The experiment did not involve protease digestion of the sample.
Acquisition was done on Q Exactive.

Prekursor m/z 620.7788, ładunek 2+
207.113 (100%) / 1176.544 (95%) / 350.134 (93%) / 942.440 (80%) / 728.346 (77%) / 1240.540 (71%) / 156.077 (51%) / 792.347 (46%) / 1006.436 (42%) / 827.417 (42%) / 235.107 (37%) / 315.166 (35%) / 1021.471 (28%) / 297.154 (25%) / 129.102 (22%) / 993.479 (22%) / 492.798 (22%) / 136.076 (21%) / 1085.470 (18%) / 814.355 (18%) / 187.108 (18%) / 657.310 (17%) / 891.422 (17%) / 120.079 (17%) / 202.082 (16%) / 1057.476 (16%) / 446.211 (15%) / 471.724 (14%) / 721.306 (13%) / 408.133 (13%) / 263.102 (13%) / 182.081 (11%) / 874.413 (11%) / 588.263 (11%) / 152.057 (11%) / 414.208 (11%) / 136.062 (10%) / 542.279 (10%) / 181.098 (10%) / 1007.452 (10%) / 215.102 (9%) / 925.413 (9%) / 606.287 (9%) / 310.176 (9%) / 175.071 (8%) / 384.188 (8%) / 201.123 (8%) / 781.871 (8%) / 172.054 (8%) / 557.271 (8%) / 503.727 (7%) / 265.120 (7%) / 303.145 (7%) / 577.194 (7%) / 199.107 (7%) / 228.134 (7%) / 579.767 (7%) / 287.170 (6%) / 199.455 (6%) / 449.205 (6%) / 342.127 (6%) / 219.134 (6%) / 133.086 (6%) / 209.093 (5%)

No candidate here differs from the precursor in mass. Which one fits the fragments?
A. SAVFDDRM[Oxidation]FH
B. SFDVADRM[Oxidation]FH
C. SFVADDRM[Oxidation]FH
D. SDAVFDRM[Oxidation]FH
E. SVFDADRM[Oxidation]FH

B fits best. Ion types: b and y; matched: 5 for A, 13 for B, 8 for C, 5 for D and 8 for E.

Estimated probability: 99%
Identified fragments: 120.079: imm F | 156.077: y(1) | 207.113: a(2) | 235.107: b(2) | 303.145: y(2) | 350.134: b(3) | 414.208: y(7)-CH4SO++ | 446.211: y(7)++ | 449.205: b(4) | 471.724: y(8)-CH4SO++ | 503.727: y(8)++ | 606.287: y(4) | 657.310: y(5)-CH4SO | 721.306: y(5) | 728.346: y(6)-CH4SO | 792.347: y(6) | 827.417: y(7)-CH4SO | 891.422: y(7) | 942.440: y(8)-CH4SO | 1006.436: y(8) | 1021.471: b(9)-CH4SO | 1057.476: a(9) | 1085.470: b(9) | 1240.540: precursor